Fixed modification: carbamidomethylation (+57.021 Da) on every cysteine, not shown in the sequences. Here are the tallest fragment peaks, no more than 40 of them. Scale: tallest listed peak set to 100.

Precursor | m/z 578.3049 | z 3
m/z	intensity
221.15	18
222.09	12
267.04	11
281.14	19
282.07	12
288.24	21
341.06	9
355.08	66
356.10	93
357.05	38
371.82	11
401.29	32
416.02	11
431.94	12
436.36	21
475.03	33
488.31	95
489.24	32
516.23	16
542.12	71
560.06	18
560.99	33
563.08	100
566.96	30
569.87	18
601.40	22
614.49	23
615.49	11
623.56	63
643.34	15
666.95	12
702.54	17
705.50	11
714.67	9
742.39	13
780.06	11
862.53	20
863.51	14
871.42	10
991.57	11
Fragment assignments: 288.24 [y2 +LR] | 401.29 [y3 +I] | 488.31 [y4 +S] | 601.40 [y5 +I] | 702.54 [y6 +T] | 862.53 [y7 +C] | 431.94 [y7++] | 991.57 [y8 +E] | 643.34 [b6] | 742.39 [b7 +V] | 371.82 [b7++] | 871.42 [b8 +E] | 436.36 [b8++] | 516.23 [b9++ +C] | 566.96 [b10++ +T] | 623.56 [b11++ +I] | 666.95 [b12++ +S] | 614.49 [b11-H2O++] | 780.06 [b14++ or y14-H2O++] | 489.24 [y4 isotope] | 863.51 [y7 isotope]
Suggested sequence: RVGSENVECTISILR
Conf.: almost certain, 99%
Alternatives: nothing close
Monoisotopic mass: 1731.8938 Da
Precursor error: -0.5 ppm
Intensity explained: 46%
Backbone bonds with an ion: 8 of 14
Species: Saccharomyces cerevisiae
Neutral mass: 1731.893 Da
Stretches of unproven order: R1-N6, L14-R15

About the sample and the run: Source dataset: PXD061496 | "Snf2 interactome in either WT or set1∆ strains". Source species: Saccharomyces cerevisiae. Sample details: material: Snf2-GFP affinity purification; extract: GFP nanobody pull-down, in-gel trypsin digest. The protein sample was treated with trypsin for digestion. MS/MS acquired on Orbitrap Fusion. Expect fragment mass errors of up to 0.5 m/z.